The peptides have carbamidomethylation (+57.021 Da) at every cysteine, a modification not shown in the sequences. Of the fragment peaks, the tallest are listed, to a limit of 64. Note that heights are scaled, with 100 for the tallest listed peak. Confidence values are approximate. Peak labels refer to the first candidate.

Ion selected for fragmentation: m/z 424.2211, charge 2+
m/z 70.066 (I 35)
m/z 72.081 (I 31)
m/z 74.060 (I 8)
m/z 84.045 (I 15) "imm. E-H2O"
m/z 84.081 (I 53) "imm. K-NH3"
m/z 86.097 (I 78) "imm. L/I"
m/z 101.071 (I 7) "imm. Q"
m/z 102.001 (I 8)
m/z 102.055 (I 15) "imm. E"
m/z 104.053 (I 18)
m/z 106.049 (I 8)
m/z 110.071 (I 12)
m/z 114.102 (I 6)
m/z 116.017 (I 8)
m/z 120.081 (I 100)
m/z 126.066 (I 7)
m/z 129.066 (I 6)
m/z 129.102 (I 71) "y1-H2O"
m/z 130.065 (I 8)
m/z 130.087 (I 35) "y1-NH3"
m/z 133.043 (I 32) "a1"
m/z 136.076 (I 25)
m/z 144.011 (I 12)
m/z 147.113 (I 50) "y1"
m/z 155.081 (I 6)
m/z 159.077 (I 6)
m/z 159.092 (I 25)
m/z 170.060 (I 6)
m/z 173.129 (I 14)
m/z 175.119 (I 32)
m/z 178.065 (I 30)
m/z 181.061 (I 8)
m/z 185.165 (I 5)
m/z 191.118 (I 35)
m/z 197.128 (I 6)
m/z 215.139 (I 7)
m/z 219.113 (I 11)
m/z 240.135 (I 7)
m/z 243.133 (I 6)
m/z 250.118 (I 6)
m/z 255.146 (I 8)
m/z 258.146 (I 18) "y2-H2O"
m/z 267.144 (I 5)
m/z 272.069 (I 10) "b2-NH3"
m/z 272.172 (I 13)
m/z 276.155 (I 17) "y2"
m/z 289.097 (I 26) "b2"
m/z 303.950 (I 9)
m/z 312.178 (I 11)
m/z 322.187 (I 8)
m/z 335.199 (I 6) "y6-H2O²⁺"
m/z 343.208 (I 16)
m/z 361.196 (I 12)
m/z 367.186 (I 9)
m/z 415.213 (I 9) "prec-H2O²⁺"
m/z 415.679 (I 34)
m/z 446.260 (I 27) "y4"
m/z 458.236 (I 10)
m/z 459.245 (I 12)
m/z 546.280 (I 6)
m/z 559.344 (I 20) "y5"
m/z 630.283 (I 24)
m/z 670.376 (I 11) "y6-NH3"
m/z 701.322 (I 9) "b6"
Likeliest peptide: CQLGIEK [98%]
Modifications: only the fixed ones
Mass error: +0.8 ppm
Explained intensity: 43%
Backbone bonds with an ion: 4 of 6
Protein: Dystrophin (Dmd, P11531)
Residues: 205-211
Protein's organism: Mus musculus
Precursor neutral mass: 846.428 Da
Order not fixed by the main ion series: C1-Q2, G4-I5

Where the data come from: The analysed material came from Mus musculus. Proteins were proteolysed with trypsin. Instrument = Q Exactive HF; fragmentation = HCD.